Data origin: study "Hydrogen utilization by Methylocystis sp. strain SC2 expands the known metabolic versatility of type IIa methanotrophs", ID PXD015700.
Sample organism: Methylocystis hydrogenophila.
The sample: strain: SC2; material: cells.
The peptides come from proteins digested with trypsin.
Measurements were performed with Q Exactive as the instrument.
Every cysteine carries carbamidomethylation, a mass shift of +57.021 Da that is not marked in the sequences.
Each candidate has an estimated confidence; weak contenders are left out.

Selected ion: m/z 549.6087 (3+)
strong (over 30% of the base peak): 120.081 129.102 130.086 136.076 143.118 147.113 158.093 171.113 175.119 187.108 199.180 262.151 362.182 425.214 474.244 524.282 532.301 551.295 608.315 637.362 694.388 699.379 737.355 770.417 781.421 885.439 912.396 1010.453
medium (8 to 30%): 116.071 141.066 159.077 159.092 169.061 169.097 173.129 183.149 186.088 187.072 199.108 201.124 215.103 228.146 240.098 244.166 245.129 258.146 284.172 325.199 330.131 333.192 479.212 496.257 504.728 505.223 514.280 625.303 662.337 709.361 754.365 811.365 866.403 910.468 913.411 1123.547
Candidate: RAPPEGEESGLVYSR [almost certain, 99%]
Share of listed intensity explained: 41%; Backbone bonds with an ion: 12 of 14; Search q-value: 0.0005; Measured neutral mass: 1645.804 Da; Order not fixed by the main ion series: R1-A2, P4-E5
Peak labels: 136.076 = imm. Y, 158.093 = y1-17, 175.119 = y1, 228.146 = b2, 245.129 = y2-17, 258.146 = int. SGL, 262.151 = y2, 325.199 = b3, 425.214 = y3, 524.282 = y4, 551.295 = b5, 608.315 = b6, 637.362 = y5, 694.388 = y6, 709.361 = a7, 737.355 = b7, 781.421 = y7, 866.403 = b8, 910.468 = y8, 1010.453 = b10, 1123.547 = b11